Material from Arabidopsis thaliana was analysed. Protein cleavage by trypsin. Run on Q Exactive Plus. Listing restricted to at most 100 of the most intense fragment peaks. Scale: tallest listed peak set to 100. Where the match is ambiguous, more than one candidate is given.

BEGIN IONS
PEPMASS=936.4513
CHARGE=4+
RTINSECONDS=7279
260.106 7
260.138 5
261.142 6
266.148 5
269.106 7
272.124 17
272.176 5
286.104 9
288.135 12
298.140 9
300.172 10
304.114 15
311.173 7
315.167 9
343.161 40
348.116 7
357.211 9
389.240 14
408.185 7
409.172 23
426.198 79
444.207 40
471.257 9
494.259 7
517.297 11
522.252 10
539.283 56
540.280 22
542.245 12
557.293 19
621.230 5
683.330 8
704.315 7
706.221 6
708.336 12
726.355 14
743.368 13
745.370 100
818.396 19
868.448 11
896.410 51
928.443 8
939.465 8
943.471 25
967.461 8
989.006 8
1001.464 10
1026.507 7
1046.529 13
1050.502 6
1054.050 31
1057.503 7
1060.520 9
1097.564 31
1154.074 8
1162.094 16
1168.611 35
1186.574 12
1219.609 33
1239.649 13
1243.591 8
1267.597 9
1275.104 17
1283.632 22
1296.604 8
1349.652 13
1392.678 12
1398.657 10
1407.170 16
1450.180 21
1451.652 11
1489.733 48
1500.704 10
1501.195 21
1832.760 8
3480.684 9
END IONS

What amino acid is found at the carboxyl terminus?
Leucine or isoleucine [L/I].

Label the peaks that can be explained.
260.106 is MQ internal, 260.138 is WT-CO internal, 261.142 is y2, 272.124 is EAA internal, 272.176 is LW-CO internal, 286.104 is TSD-H2O internal, 288.135 is WT internal, 298.140 is PAE internal, 300.172 is LW internal, 304.114 is TSD internal, 311.173 is AAAP internal, 315.167 is a3, 343.161 is b3, 389.240 is y3, 426.198 is b4-H2O, 444.207 is b4, 517.297 is y4, 539.283 is b5-H2O, 557.293 is b5, 726.355 is b6-NH3, 743.368 is b6, 943.471 is y8, 1054.050 is y19²⁺, 1097.564 is y20²⁺, 1162.094 is y21²⁺, 1168.611 is y10, 1219.609 is y22²⁺, 1239.649 is y11, 1275.104 is y23-NH3²⁺, 1283.632 is y23²⁺, 1450.180 is y26²⁺, 1500.704 is y27²⁺, 1501.195 is y27²⁺ 13C

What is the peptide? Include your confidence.
DNLTLWTSDMQDESPEEIKEAAAPKPAEEQKEI (99%)

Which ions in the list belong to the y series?
y2, y3, y4, y8, y10, y11, y19, y20, y21, y22, y23, y26 and y27.

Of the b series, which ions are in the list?
b3, b4, b5 and b6.

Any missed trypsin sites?
The missed-cleavage count is 2, with no cut after K19 and K31.